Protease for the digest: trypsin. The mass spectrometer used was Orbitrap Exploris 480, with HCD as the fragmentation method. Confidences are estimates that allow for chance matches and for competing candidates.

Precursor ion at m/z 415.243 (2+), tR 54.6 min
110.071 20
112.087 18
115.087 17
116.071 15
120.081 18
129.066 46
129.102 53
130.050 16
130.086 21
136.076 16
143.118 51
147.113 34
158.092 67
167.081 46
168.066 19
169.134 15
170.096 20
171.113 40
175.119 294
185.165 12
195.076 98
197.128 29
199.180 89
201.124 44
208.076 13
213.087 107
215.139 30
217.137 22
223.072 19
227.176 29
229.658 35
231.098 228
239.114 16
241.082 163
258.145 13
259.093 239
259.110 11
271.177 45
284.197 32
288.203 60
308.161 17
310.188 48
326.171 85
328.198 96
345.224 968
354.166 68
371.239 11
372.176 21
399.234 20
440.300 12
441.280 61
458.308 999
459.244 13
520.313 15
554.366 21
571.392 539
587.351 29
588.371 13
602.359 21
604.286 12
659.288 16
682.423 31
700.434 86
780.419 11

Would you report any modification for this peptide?
None.

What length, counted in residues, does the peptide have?
Residues: 7.

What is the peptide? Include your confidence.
{"EEILGLR": "98%"}

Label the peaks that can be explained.
m/z 458.308: y4
m/z 345.224: y3
m/z 571.392: y5
m/z 175.119: y1
m/z 259.093: b2
m/z 231.098: a2
m/z 241.082: b2-H2O
m/z 328.198: y3-NH3
m/z 199.180: internal-IL-CO
m/z 700.434: y6
m/z 354.166: b3-H2O
m/z 158.092: y1-NH3
m/z 441.280: y4-NH3
m/z 288.203: y2
m/z 143.118: internal-LG-CO
m/z 271.177: y2-NH3
m/z 171.113: internal-LG
m/z 229.658: y4 2+
m/z 284.197: internal-ILG
m/z 682.423: y6-H2O
m/z 227.176: internal-IL
m/z 554.366: y5-NH3
m/z 372.176: b3
m/z 112.087: R-NH3 immonium
m/z 440.300: y4-H2O

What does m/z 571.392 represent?
m/z 571.392 is due to y5, that is, the last 5 residues (ILGLR), charge 1+.

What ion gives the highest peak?
The signal at m/z 458.308 corresponds to y4, namely the last 4 residues (LGLR), charge 1+.